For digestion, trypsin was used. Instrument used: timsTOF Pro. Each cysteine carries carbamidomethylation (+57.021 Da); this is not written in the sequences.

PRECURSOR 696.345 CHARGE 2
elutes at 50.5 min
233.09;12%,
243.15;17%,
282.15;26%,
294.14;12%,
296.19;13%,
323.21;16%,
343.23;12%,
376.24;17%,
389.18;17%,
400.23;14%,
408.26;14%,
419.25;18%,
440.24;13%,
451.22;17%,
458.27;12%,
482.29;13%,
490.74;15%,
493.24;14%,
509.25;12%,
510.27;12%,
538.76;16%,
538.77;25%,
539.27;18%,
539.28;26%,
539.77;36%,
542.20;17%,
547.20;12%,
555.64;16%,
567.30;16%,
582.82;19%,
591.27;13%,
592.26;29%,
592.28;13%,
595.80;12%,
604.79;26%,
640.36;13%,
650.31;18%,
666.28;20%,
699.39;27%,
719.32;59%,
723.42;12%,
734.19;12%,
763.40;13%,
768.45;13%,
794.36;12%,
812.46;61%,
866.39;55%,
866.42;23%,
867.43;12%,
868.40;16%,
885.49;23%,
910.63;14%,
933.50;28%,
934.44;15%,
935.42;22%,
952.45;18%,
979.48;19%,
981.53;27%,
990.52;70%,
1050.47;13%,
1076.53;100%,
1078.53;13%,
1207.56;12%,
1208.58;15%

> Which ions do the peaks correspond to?
y5	591.27
y6	719.32
y7	866.39
y8	979.48
y9	1076.53
y9++	538.77
y10	1207.56
y9++ iso1	539.28

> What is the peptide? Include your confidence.
ALMPLFQAETDR
P(correct): 0.99
Could also be: nothing close

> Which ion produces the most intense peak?
m/z 1076.53 is assigned as y9, that is, the last 9 residues (PLFQAETDR), charge 1+.

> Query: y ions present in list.
y5, y6, y7, y8, y9 and y10.

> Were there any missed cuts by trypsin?
There are none.